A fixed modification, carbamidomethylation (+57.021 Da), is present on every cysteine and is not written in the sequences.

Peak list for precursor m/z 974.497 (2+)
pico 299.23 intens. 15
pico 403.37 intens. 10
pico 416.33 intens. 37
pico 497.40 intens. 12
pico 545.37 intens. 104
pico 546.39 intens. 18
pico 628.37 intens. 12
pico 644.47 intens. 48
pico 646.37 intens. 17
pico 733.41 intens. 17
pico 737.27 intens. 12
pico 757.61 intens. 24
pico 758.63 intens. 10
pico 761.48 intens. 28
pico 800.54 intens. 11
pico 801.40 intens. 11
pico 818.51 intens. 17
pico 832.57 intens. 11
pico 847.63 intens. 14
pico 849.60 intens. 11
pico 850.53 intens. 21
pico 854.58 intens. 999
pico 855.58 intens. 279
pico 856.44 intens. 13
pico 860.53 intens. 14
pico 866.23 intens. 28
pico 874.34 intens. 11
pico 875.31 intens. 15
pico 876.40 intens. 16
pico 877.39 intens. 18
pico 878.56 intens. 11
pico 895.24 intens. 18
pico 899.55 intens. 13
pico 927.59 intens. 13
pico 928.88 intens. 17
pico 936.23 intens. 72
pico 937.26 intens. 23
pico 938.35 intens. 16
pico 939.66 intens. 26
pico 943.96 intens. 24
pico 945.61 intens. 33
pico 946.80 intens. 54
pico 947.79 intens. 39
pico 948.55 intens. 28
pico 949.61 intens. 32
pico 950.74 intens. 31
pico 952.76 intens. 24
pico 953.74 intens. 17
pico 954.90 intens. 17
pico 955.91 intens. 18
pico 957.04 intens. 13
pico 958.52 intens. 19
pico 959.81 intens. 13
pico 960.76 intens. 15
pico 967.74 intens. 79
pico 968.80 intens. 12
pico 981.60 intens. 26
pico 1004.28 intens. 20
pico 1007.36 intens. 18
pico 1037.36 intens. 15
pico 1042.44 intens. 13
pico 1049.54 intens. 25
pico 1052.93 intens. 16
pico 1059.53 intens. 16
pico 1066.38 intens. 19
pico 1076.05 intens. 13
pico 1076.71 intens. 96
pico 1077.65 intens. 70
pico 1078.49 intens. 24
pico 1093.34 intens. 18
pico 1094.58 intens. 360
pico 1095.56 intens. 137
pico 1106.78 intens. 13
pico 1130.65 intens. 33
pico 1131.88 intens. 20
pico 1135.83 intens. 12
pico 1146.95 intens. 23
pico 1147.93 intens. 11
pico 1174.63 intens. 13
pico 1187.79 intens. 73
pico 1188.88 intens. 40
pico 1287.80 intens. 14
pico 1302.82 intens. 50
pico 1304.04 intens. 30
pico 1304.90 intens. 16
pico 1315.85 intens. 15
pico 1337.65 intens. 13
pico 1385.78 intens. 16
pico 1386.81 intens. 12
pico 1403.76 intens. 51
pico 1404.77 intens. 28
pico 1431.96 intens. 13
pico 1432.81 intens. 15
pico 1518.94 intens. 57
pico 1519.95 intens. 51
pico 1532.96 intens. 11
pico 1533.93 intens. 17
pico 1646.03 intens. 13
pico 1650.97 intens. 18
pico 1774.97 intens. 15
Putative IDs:
* AQVMSEDGYIPLVELQR (0.99)
Theoretical neutral mass: 1946.9772 Da
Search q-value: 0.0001
Observed mass: 1946.979 Da
Fragment assignments:
416.33  y3
545.37  y4
546.39  y4+i
644.47  y5
757.61  y6
758.63  y6+i
761.48  b7
854.58  y7
855.58  y7+i
949.61  y8-H2O
967.74  y8
968.80  y8+i
981.60  b9
1076.71  b10-H2O
1094.58  b10
1095.56  b10+i
1130.65  y9
1187.79  y10
1188.88  y10+i
1302.82  y11
1403.76  b13
1404.77  b13+i
1518.94  y13
1519.95  y13+i

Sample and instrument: The analysed material came from Trypanosoma brucei brucei TREU927. Experimental condition: strain: TREU927; material: affinity-purified mitoribosomal small subunit assembly intermediate. Enzyme used for proteolysis: trypsin. Tandem mass spectra were obtained on LTQ Orbitrap Elite. Fragment m/z values are accurate only to about 0.5.